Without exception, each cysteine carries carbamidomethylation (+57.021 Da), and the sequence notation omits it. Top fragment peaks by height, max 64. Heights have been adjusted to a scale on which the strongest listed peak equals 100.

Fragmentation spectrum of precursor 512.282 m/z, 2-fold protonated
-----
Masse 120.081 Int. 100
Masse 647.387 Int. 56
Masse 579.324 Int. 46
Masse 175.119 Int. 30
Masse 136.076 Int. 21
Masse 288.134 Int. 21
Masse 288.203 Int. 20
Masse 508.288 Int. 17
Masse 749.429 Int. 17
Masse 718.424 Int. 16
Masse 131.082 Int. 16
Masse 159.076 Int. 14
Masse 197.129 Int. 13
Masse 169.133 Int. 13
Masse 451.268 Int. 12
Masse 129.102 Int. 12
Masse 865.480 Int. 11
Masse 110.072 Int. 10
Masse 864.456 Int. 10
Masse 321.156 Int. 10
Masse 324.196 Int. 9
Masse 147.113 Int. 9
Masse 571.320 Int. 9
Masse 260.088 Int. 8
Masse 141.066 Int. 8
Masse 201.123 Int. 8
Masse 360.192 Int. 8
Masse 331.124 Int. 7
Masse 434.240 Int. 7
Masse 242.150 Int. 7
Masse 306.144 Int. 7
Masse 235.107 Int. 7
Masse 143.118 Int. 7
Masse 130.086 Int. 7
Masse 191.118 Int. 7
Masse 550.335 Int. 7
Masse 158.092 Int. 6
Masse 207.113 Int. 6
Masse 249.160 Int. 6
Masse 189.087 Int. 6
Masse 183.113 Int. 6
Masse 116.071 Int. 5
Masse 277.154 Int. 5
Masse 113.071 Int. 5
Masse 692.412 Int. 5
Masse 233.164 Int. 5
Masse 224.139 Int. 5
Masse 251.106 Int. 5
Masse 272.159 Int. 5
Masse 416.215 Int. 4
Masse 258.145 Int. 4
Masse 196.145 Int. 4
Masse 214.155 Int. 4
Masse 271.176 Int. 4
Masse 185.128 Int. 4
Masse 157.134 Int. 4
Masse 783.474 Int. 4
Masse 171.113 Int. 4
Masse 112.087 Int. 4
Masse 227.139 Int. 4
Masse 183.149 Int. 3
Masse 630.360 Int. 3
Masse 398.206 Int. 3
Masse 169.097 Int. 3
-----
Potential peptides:
1. ASFAPVYLR: confident
Elemental formula: C49H74N12O12
Calculated mass: 1022.5549 Da
Bond coverage: 7 of 8
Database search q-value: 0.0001
Source protein: RNA cytidine acetyltransferase (NAT10, V5ILM7)
Protein's organism: Neurospora crassa
Measured neutral mass: 1022.549 Da
Interpreted peaks:
175.119,y(1)
288.203,y(2)
451.268,y(3)
550.335,y(4)
647.387,y(5)
324.196,y(5) 2+
718.424,y(6)
159.076,b(2)
306.144,b(3)
158.092,y(1)-NH3
271.176,y(2)-NH3
434.240,y(3)-NH3
630.360,y(5)-NH3
141.066,b(2)-H2O
288.134,b(3)-H2O
131.082,a(2)
169.097,internal-AP
169.133,internal-PV-CO
197.129,internal-PV
207.113,internal-SF-CO
235.107,internal-SF
249.160,internal-YL-CO
277.154,internal-YL
360.192,internal-PVY
112.087,immonium R-NH3
120.081,immonium F
136.076,immonium Y

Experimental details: The sample derives from Neurospora crassa. Experimental condition: strain: FGSC 2489; genotype: wild type; medium: Vogel's salts, pre-grown on 2% sucrose; treatment: glucomannodextrins; dose: 2 mM; time: 2 minute. Proteolysis was carried out with trypsin. Acquisition instrument: Q Exactive.